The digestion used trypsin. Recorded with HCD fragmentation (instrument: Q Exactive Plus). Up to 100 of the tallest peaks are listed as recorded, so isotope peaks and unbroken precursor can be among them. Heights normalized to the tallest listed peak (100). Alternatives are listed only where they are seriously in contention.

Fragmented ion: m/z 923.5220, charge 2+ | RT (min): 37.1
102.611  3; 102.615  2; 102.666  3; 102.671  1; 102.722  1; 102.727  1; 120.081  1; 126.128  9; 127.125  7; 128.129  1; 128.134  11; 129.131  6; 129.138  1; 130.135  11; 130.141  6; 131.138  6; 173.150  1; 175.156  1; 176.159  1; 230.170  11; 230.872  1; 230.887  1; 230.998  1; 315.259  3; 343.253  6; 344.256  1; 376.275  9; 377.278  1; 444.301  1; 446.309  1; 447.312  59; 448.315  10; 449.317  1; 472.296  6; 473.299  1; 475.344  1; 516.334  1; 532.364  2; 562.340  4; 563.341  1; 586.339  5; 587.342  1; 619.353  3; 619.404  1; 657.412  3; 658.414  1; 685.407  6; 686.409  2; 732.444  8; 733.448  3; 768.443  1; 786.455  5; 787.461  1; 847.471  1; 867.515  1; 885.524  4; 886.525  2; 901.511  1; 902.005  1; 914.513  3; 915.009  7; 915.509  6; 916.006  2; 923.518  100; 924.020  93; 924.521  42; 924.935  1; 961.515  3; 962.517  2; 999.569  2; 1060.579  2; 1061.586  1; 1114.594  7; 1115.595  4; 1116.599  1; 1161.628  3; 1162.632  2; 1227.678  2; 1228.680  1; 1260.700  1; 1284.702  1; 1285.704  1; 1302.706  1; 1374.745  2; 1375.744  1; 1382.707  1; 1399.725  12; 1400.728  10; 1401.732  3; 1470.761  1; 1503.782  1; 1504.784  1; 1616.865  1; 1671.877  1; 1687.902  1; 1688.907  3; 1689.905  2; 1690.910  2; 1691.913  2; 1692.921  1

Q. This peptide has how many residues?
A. Length: 13 residues.

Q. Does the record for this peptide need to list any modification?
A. Yes, list a TMT 6/10/11-plex tag on the N-terminus, deamidation on N11 and a TMT 6/10/11-plex tag on K13.

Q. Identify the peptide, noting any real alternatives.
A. [TMT6plex]-LENVTVNDLGN[Deamidated]AK[TMT6plex] (confidence 99%)

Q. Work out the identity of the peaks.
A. 126.128 reporter, 127.125 reporter, 128.129 reporter, 128.134 reporter, 129.131 reporter, 129.138 reporter, 130.135 reporter, 130.141 reporter, 131.138 reporter, 230.170 whole tag, 315.259 a(1), 343.253 b(1), 344.256 b(1) M+1, 376.275 y(1), 377.278 y(1) M+1, 444.301 a(2), 447.312 y(2), 448.315 y(2) M+1, 449.317 y(2) M+2, 472.296 b(2), 473.299 b(2) M+1, 562.340 y(3), 563.341 y(3) M+1, 586.339 b(3), 587.342 b(3) M+1, 657.412 a(4), 658.414 a(4) M+1, 685.407 b(4), 686.409 b(4) M+1, 732.444 y(5), 733.448 y(5) M+1, 768.443 b(5)-H2O, 786.455 b(5), 787.461 b(5) M+1, 847.471 y(6), 867.515 b(6)-H2O, 885.524 b(6), 886.525 b(6) M+1, 914.513 precursor-H2O++, 915.009 precursor-NH3++, 915.509 precursor-NH3++ M+1, 916.006 precursor-NH3++ M+2, 923.518 precursor++, 924.020 precursor++ M+1, 924.521 precursor++ M+2, 961.515 y(7), 962.517 y(7) M+1, 999.569 b(7), 1060.579 y(8), 1061.586 y(8) M+1, 1114.594 b(8), 1115.595 b(8) M+1, 1116.599 b(8) M+2, 1161.628 y(9), 1162.632 y(9) M+1, 1227.678 b(9), 1228.680 b(9) M+1, 1260.700 y(10), 1284.702 b(10), 1285.704 b(10) M+1, 1374.745 y(11), 1375.744 y(11) M+1, 1382.707 b(11)-NH3, 1399.725 b(11), 1400.728 b(11) M+1, 1401.732 b(11) M+2, 1470.761 b(12), 1503.782 y(12), 1504.784 y(12) M+1

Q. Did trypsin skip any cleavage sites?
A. No missed cleavages.

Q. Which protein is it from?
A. Chaperonin GroEL (groL, A0A6P1ZMB9), residues 308 to 320.

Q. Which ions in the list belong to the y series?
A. y1, y2, y3, y5, y6, y7, y8, y9, y10, y11 and y12.